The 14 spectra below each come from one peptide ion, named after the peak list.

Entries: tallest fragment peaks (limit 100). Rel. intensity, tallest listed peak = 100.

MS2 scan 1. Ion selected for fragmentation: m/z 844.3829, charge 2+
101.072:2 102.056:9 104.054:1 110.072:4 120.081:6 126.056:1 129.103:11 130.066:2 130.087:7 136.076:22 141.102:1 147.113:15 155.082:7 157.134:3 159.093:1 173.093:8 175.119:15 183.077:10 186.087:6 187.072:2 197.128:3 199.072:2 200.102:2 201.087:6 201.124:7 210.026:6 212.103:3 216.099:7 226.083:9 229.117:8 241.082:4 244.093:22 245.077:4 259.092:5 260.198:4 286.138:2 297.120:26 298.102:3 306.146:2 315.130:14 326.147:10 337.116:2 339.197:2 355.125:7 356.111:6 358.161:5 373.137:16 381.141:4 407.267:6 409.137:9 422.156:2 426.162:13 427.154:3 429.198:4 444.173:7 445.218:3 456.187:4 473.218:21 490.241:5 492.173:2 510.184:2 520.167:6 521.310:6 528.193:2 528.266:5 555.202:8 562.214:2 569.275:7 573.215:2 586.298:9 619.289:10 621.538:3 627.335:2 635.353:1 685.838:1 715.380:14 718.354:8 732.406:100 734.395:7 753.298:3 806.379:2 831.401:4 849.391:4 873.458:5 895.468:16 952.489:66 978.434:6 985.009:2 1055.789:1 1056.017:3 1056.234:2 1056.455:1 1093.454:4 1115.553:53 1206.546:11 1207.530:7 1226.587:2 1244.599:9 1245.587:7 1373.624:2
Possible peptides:
#1 EANEEYGYPNNFIK: almost certain
Modifications: none | Intensity explained: 70% | Bonds covered: 12 of 13
Peak assignments: a1 (102.056) | F immonium (120.081) | y1-H2O (129.103) | y1-NH3 (130.087) | Y immonium (136.076) | y1 (147.113) | a2 (173.093) | b2-H2O (183.077) | internal AN (186.087) | b2 (201.087) | internal PN (212.103) | internal NE-CO (216.099) | internal NE-H2O (226.083) | internal EE-H2O (241.082) | internal NE (244.093) | internal EE (259.092) | y2 (260.198) | b3-H2O (297.120) | b3-NH3 (298.102) | b3 (315.130) | internal PNN (326.147) | internal NEE-H2O (355.125) | internal NEE (373.137) | y3 (407.267) | internal EEY (422.156) | b4-H2O (426.162) | b4 (444.173) | internal PNNF (473.218) | y4 (521.310) | b5-H2O (555.202) | b5 (573.215) | internal PNNFI (586.298) | y5 (635.353) | y6-NH3 (715.380) | y6 (732.406) | y7 (895.468) | y8 (952.489) | y9 (1115.553) | y10-H2O (1226.587) | y10 (1244.599)

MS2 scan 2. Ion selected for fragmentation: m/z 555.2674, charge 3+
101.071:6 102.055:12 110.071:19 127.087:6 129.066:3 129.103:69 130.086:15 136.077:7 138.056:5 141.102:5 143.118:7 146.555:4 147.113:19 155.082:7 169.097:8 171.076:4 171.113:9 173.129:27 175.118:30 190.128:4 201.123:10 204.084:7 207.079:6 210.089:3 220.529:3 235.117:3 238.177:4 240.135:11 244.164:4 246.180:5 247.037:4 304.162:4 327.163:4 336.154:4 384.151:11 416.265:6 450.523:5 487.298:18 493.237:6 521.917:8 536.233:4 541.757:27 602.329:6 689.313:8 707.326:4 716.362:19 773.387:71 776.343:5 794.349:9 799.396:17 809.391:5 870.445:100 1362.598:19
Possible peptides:
#1 KESSSSTSPGGGDAAAVR: highly likely
Modifications: none | Intensity explained: 50% | Bonds covered: 8 of 17
Peak assignments: E immonium (102.055) | internal PG-CO (127.087) | internal AV-CO (143.118) | internal PG (155.082) | internal AV (171.113) | y1 (175.118) | b2-H2O (240.135) | b3-H2O (327.163) | internal PGGGD (384.151) | y4 (416.265) | y5 (487.298) | y6 (602.329) | b7-H2O (689.313) | b7 (707.326) | y8 (716.362) | y9 (773.387) | b8-H2O (776.343) | b8 (794.349) | y10 (870.445)

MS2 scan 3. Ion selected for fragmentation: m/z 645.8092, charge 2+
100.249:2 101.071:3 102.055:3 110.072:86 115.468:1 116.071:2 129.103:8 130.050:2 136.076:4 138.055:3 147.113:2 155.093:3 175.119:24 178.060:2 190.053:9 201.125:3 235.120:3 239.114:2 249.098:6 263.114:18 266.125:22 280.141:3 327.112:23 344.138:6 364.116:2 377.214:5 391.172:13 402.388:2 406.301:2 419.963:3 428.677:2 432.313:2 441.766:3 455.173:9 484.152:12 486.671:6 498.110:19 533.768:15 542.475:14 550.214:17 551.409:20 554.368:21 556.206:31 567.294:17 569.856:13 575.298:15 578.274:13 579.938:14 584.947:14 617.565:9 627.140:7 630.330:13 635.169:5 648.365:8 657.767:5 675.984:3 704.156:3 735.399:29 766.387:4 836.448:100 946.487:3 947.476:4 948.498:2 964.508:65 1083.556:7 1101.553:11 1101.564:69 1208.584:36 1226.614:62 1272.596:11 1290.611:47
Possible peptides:
#1 [Acetyl]-M[Oxidation]HQTSATVTTR: almost certain
Modifications: acetylation on the N-terminus and oxidation on M1 | Intensity explained: 53% | Bonds covered: 7 of 10
Peak assignments: Q immonium (101.071) | H immonium (110.072) | y1 (175.119) | b1 (190.053) | internal TV (201.125) | b2-CH4SO (263.114) | internal HQ (266.125) | b2 (327.112) | y3 (377.214) | b3-CH4SO (391.172) | b3 (455.173) | y6 (648.365) | y7 (735.399) | y8 (836.448) | y9-H2O (946.487) | y9-NH3 (947.476) | y9 (964.508) | y10-H2O (1083.556) | y10 (1101.564) | precursor (1290.611)

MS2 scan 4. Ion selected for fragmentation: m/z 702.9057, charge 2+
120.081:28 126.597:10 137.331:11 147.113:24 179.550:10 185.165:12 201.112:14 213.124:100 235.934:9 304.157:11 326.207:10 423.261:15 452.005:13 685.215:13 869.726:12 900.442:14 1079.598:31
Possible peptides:
#1 [Acetyl]-AVLSEDVLLYLK: highly likely
Modifications: acetylation on the N-terminus | Intensity explained: 53% | Bonds covered: 4 of 11
Peak assignments: y1 (147.113) | b2 (213.124) | b3 (326.207) | y3 (423.261) | y9 (1079.598)

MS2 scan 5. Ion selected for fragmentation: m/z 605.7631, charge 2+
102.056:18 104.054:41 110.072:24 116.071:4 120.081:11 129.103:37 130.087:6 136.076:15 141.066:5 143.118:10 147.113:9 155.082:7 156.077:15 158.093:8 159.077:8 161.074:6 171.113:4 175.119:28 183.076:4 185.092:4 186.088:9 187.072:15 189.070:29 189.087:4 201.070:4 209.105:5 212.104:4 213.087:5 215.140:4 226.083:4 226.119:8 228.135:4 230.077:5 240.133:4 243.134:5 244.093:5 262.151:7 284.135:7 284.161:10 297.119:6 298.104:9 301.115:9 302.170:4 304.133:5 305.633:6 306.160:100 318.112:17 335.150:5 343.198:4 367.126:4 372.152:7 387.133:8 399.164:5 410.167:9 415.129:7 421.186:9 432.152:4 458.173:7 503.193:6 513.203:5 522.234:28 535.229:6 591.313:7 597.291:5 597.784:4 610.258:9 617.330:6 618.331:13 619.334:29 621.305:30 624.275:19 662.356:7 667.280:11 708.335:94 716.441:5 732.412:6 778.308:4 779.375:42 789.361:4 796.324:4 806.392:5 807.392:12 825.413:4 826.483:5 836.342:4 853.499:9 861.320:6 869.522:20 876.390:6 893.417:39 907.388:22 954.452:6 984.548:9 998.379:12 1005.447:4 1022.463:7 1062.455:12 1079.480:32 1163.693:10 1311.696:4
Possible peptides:
#1 MGENASVTDMR: almost certain
Modifications: none | Intensity explained: 52% | Bonds covered: 10 of 10
Peak assignments: E immonium (102.056) | M immonium (104.054) | internal AS-H2O (141.066) | y1-NH3 (158.093) | internal AS (159.077) | a2 (161.074) | y1 (175.119) | internal NA (186.088) | internal GE (187.072) | b2 (189.070) | internal EN-H2O (226.083) | internal EN (244.093) | internal GEN (301.115) | y2 (306.160) | b3 (318.112) | internal GENA (372.152) | b4-NH3 (415.129) | y3 (421.186) | b4 (432.152) | b5 (503.193) | y4 (522.234) | y5 (621.305) | y6 (708.335) | y7 (779.375) | y8-NH3 (876.390) | y8 (893.417) | y9 (1022.463) | y10-NH3 (1062.455) | y10 (1079.480)

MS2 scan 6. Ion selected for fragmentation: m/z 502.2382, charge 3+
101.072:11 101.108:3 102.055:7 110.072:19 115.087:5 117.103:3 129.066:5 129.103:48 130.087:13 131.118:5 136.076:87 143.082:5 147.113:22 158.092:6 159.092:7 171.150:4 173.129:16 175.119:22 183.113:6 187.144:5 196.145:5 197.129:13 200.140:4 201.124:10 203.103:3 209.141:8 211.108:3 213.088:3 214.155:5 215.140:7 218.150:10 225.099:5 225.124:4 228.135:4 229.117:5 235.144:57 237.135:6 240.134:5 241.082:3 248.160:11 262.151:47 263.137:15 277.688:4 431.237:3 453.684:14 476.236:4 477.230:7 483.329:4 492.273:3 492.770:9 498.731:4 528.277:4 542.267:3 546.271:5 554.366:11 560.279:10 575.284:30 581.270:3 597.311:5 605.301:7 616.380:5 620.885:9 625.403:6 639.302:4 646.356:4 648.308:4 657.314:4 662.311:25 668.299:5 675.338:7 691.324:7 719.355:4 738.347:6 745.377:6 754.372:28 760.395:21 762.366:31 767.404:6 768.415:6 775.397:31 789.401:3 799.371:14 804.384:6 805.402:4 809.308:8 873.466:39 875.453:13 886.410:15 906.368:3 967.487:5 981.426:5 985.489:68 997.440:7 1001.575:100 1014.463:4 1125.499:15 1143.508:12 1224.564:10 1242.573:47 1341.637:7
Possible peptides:
#1 YVVEQSHSPTDSR: almost certain
Modifications: none | Intensity explained: 36% | Bonds covered: 10 of 12
Peak assignments: Q immonium (101.072) | E immonium (102.055) | H immonium (110.072) | Y immonium (136.076) | y1-NH3 (158.092) | y1 (175.119) | a2 (235.144) | y2 (262.151) | b2 (263.137) | y9-H2O^2 (498.731) | y5 (575.284) | y6 (662.311) | y7 (799.371) | y8 (886.410) | y9-NH3 (997.440) | y9 (1014.463) | y10-H2O (1125.499) | y10 (1143.508) | y11-H2O (1224.564) | y11 (1242.573) | y12 (1341.637)

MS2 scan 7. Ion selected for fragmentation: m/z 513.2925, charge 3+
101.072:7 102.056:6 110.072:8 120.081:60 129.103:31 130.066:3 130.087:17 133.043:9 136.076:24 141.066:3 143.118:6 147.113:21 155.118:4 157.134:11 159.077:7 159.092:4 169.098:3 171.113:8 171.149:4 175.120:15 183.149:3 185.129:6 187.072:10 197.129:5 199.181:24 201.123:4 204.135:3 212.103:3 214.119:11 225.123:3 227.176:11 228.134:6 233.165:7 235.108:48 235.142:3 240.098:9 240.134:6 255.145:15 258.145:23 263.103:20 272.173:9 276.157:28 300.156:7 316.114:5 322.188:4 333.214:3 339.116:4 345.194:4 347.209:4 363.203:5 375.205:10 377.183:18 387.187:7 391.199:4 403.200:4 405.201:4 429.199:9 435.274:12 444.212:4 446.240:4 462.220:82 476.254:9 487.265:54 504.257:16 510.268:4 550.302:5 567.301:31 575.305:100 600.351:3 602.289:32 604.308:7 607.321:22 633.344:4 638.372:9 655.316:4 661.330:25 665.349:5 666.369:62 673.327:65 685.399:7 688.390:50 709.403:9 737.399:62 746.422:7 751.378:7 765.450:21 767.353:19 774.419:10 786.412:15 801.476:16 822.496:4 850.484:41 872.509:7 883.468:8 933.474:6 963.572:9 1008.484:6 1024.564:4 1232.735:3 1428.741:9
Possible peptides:
#1 KYAFGVALIIGEEK: almost certain
Modifications: none | Intensity explained: 60% | Bonds covered: 11 of 13
Peak assignments: E immonium (102.056) | F immonium (120.081) | y1-H2O (129.103) | y2-NH3^2 (130.066) | y1-NH3 (130.087) | Y immonium (136.076) | internal VA-CO (143.118) | y1 (147.113) | internal AL-CO (157.134) | internal GE-CO (159.077) | internal VA (171.113) | internal AL (185.129) | internal GE (187.072) | internal LI-CO (199.181) | internal LI (227.176) | internal GVA (228.134) | internal YA (235.108) | y2-H2O (258.145) | y2 (276.157) | internal IGE (300.156) | internal GEE (316.114) | b3-H2O (345.194) | b3 (363.203) | internal AFGV (375.205) | y3-H2O (387.187) | y3 (405.201) | internal IGEE (429.199) | y4-H2O (444.212) | y4 (462.220) | b4 (510.268) | b5 (567.301) | y5 (575.305) | a6 (638.372) | b6 (666.369) | y6 (688.390) | a7 (709.403) | b7 (737.399) | y7 (801.476) | b8 (850.484) | y8 (872.509) | b9 (963.572)

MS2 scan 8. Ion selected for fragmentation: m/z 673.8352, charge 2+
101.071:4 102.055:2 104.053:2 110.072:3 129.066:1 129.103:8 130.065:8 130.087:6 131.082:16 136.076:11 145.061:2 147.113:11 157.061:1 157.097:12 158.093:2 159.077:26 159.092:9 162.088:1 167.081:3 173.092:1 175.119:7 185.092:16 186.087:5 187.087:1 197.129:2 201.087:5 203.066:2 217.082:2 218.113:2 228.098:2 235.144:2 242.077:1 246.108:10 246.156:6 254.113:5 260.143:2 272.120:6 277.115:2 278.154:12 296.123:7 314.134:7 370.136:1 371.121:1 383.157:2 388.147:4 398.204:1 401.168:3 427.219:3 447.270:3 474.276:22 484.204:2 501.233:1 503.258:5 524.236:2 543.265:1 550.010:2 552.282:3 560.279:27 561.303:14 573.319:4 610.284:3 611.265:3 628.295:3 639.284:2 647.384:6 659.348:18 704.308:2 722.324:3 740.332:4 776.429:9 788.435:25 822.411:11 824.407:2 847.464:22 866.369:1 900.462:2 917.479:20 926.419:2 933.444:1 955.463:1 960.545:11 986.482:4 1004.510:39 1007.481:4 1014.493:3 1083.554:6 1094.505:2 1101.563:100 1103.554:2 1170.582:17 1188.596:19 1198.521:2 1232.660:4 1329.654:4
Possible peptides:
#1 SASPSELNSPVMK: almost certain
Modifications: none | Intensity explained: 61% | Bonds covered: 9 of 12
Peak assignments: E immonium (102.055) | M immonium (104.053) | y1-H2O (129.103) | y1-NH3 (130.087) | a2 (131.082) | y1 (147.113) | internal SP-CO (157.097) | b2 (159.077) | internal SP-H2O (167.081) | internal SP (185.092) | internal PV (197.129) | internal SE (217.082) | a3 (218.113) | b3-H2O (228.098) | b3 (246.108) | y2-H2O (260.143) | y2 (278.154) | internal PSE-H2O (296.123) | internal PSE (314.134) | internal NSPV (398.204) | internal SPSE (401.168) | internal PSEL (427.219) | y4 (474.276) | y5 (561.303) | internal PSELNS (628.295) | y7 (788.435) | y8 (917.479) | y9 (1004.510) | y10-H2O (1083.554) | y10 (1101.563) | y11-H2O (1170.582) | y11 (1188.596)

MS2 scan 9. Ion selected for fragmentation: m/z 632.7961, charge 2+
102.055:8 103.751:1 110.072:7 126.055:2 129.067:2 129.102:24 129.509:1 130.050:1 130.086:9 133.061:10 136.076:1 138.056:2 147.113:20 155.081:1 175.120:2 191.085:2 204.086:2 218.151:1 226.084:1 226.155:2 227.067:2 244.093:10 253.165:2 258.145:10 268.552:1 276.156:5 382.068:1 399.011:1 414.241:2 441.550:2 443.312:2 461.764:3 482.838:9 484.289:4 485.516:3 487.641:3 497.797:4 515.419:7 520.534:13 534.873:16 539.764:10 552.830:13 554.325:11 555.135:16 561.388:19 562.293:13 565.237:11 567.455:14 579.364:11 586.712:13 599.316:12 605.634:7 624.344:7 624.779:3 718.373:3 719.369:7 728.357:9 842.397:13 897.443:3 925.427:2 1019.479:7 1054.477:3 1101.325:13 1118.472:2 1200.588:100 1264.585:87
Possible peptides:
#1 LRVDDENM[Oxidation]EK: highly likely
Modifications: oxidation on M8 | Intensity explained: 34% | Bonds covered: 6 of 9
Peak assignments: E immonium (102.055) | y1-H2O (129.102) | y1-NH3 (130.086) | y1 (147.113) | b2-NH3 (253.165) | y2-H2O (258.145) | y2 (276.156) | b4 (484.289) | b5 (599.316) | b6 (728.357) | b7 (842.397) | b9-CH4SO (1054.477) | b9 (1118.472) | precursor (1264.585)

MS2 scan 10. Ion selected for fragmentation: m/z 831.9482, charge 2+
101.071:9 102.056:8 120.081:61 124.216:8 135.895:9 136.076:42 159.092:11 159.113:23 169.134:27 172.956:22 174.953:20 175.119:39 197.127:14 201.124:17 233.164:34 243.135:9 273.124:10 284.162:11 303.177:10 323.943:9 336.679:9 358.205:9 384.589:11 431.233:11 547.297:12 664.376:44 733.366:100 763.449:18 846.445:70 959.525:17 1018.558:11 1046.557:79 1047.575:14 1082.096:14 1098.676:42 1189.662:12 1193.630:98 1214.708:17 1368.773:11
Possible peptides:
#1 VSSPVFSILGEMLAGR: almost certain
Modifications: none | Intensity explained: 59% | Bonds covered: 8 of 15
Peak assignments: E immonium (102.056) | F immonium (120.081) | a2 (159.113) | internal PV-CO (169.134) | y1 (175.119) | internal PV (197.127) | internal SI (201.124) | internal SPV (284.162) | y3 (303.177) | y5 (547.297) | y7 (733.366) | y8 (846.445) | y9 (959.525) | y10 (1046.557) | y11 (1193.630)

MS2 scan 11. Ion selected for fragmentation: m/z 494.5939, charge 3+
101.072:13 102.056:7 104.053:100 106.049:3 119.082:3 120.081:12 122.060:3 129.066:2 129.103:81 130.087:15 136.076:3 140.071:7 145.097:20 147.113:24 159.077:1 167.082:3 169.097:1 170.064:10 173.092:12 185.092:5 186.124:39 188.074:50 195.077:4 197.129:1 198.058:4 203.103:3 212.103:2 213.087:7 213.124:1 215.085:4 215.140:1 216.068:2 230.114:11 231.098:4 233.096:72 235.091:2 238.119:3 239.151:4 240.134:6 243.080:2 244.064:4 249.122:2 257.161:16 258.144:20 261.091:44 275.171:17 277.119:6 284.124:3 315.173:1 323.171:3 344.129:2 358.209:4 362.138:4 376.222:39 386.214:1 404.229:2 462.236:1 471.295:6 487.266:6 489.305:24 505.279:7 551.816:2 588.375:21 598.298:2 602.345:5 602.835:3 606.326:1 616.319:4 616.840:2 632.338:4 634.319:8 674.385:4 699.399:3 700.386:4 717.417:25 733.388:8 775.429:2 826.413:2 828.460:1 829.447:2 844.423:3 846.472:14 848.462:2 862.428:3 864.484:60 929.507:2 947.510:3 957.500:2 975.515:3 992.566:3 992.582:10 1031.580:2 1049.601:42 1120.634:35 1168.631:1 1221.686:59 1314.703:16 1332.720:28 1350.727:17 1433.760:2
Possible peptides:
#1 METAGKFEVLTQK: almost certain
Modifications: none | Intensity explained: 81% | Bonds covered: 12 of 12
Peak assignments: Q immonium (101.072) | E immonium (102.056) | M immonium (104.053) | F immonium (120.081) | internal AG (129.066) | y1-H2O (129.103) | y1-NH3 (130.087) | internal TA-CO (145.097) | y1 (147.113) | internal TA (173.092) | internal GK (186.124) | internal LT-H2O (197.129) | internal ET-CO (203.103) | internal TQ-H2O (212.103) | internal ET-H2O (213.087) | internal LT (215.140) | internal TQ (230.114) | internal ET (231.098) | a2 (233.096) | b2-H2O (243.080) | internal FE-CO (249.122) | y2-H2O (257.161) | y2-NH3 (258.144) | b2 (261.091) | y2 (275.171) | internal FE (277.119) | b3-H2O (344.129) | y3-H2O (358.209) | b3 (362.138) | y3 (376.222) | internal AGKF (404.229) | internal GKFE (462.236) | y4-H2O (471.295) | y4 (489.305) | y10-H2O^2 (551.816) | y5 (588.375) | y11-H2O^2 (602.345) | y11-NH3^2 (602.835) | y6-H2O (699.399) | y6-NH3 (700.386) | y6 (717.417) | y7-H2O (846.472) | y7 (864.484) | y8 (992.582) | y9-H2O (1031.580) | y9 (1049.601) | y10 (1120.634) | y11 (1221.686) | y12-H2O (1332.720) | y12 (1350.727)

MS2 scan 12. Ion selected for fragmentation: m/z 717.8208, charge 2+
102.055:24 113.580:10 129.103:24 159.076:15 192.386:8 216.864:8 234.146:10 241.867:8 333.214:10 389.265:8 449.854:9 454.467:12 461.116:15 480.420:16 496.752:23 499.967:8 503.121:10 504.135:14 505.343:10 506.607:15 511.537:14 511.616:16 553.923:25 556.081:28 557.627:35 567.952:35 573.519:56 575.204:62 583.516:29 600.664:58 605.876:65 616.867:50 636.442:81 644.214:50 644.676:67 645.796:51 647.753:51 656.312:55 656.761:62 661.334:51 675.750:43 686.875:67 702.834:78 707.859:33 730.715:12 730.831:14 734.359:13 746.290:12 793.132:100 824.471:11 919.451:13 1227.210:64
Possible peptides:
#1 GAEEEANSQADVSK: highly likely
Modifications: none | Intensity explained: 6% | Bonds covered: 4 of 13
Peak assignments: E immonium (102.055) | y1-H2O (129.103) | y2 (234.146) | y3 (333.214) | y7 (734.359) | y9 (919.451)

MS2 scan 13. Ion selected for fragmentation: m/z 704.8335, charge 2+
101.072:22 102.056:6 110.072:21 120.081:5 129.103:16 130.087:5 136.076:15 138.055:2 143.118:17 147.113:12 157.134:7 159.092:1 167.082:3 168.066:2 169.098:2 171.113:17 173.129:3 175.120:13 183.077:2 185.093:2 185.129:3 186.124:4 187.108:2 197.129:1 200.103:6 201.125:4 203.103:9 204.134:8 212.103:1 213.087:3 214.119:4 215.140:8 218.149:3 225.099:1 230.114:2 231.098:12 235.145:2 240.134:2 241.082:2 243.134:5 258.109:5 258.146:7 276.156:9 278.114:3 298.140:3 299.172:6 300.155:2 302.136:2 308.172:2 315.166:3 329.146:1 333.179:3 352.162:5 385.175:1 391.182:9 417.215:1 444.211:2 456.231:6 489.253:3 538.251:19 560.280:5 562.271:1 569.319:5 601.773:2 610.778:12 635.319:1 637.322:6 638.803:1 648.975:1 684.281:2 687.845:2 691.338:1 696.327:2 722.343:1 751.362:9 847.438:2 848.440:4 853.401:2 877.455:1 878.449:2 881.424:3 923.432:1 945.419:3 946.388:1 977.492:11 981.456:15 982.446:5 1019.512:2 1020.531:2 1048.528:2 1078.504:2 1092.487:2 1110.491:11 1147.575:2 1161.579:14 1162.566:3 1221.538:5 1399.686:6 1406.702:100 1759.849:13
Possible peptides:
#1 VAQETENVFDEK: almost certain
Modifications: none | Intensity explained: 35% | Bonds covered: 9 of 11
Peak assignments: Q immonium (101.072) | E immonium (102.056) | F immonium (120.081) | y1-H2O (129.103) | y1-NH3 (130.087) | a2 (143.118) | y1 (147.113) | b2 (171.113) | y2-H2O (258.146) | y2 (276.156) | b3 (299.172) | internal AQE (329.146) | y3 (391.182) | internal TENV (444.211) | y4 (538.251) | y10-H2O^2 (610.778) | y5 (637.322) | precursor-NH3^2 (696.327) | y6 (751.362) | b8-H2O (853.401) | y8 (981.456) | y9-H2O (1092.487) | y9 (1110.491) | y10-NH3 (1221.538)

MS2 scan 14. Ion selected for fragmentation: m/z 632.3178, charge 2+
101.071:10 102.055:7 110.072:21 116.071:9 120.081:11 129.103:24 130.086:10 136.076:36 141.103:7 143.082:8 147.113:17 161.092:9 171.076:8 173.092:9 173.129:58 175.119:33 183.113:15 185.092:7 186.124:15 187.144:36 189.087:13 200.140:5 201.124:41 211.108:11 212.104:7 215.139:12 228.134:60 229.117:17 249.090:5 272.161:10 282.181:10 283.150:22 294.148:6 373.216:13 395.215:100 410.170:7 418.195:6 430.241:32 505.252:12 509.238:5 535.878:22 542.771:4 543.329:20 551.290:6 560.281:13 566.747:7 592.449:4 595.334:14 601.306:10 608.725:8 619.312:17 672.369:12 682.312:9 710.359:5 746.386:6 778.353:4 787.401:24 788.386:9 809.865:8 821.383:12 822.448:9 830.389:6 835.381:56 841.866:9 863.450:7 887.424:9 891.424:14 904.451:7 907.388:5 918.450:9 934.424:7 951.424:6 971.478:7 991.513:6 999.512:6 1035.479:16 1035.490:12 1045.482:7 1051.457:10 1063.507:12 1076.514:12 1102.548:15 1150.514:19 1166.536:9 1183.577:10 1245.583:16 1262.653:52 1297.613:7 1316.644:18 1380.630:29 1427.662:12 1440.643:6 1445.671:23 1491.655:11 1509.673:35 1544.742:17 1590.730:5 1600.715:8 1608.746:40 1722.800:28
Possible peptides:
#1 SIATGTNPIDM[Oxidation]K: highly likely
Modifications: oxidation on M11 | Intensity explained: 15% | Bonds covered: 6 of 11
Peak assignments: y1-H2O (129.103) | y1-NH3 (130.086) | y1 (147.113) | a2 (173.129) | b2-H2O (183.113) | b2 (201.124) | b3 (272.161) | y2 (294.148) | y5-H2O (601.306) | y5 (619.312) | y8 (891.424) | y10-CH4SO (999.512) | y10 (1063.507)

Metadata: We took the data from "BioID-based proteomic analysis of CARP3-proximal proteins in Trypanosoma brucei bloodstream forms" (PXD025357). Source species: Trypanosoma brucei. The study asks which proteins lie close to the flagellar tip protein CARP3, which is needed for social motility and tsetse fly salivary gland colonization in Trypanosoma brucei. Enzyme used for proteolysis: trypsin. What were the spectra measured on? Q Exactive. The peak lists were processed by MaxQuant, which moves fragments of known charge to their 1+ m/z.